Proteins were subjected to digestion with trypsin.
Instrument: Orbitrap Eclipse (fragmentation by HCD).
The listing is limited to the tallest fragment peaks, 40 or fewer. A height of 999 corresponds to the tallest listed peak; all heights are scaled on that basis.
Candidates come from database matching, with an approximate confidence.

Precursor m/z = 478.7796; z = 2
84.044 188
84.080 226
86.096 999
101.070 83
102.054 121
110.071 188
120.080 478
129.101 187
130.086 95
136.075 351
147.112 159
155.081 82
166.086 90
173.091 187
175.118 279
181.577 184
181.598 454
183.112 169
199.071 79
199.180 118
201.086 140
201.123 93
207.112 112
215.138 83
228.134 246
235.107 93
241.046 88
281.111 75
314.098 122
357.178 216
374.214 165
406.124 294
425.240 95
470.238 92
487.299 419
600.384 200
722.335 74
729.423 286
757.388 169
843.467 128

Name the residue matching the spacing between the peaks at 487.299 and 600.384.
The spacing of 113.085 matches leucine or isoleucine (L/I), whose residue mass is 113.084.

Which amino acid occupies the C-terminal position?
R, arginine.

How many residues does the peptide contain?
8 residues.

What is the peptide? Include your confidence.
LNEILQAR
Estimated confidence: 99%

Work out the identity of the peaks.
{"84.044": "immonium E-H2O", "86.096": "immonium L/I", "101.070": "immonium Q", "102.054": "immonium E", "175.118": "y1", "228.134": "b2", "357.178": "b3", "374.214": "y3", "487.299": "y4", "600.384": "y5", "729.423": "y6", "843.467": "y7"}

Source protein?
Eukaryotic translation initiation factor 3 subunit C-like protein (EIF3CL, B5ME19), residues 334 to 341; number of other genes with the same peptide: 1.

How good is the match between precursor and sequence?
The calculated m/z comes out at 478.7798, for an error of -0.5 ppm.

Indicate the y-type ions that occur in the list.
y1, y3, y4, y5, y6 and y7.

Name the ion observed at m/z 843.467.
The peak at m/z 843.467 is assigned to y7, which represents the last 7 residues (NEILQAR), charge 1+.